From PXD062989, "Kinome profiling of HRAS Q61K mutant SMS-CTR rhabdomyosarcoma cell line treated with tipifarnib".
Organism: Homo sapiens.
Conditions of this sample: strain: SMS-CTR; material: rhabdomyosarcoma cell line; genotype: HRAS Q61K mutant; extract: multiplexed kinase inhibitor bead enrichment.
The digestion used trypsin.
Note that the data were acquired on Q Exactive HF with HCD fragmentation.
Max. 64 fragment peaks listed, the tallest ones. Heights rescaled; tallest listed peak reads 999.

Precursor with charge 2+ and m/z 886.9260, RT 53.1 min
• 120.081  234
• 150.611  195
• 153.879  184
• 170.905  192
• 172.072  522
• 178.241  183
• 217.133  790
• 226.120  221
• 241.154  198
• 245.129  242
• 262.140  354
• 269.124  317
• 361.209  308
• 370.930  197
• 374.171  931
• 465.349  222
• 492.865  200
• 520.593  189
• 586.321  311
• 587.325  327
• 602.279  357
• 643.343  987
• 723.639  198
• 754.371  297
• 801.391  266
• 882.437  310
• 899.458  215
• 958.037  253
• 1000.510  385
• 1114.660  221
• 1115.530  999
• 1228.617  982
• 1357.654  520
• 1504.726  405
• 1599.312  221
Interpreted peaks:
1115.530 y10
643.343 y6
1228.617 y11
374.171 internal PFE
217.133 internal PF-CO
172.072 b2
1357.654 y12
1504.726 y13
1000.510 y9
602.279 internal PFELD
262.140 y2
269.124 b3
586.321 y5
882.437 y8-NH3
361.209 y3
754.371 y7-NH3
801.391 y14++
245.129 internal PF
120.081 imm F
226.120 internal PQ
899.458 y8
Peptide: GNPFELDTQQGPQVDK
Reliability: 0.99
Mods: none; Formula: C76H117N21O28; Calculated monoisotopic mass: 1771.8377 Da; Error: -0.1 ppm; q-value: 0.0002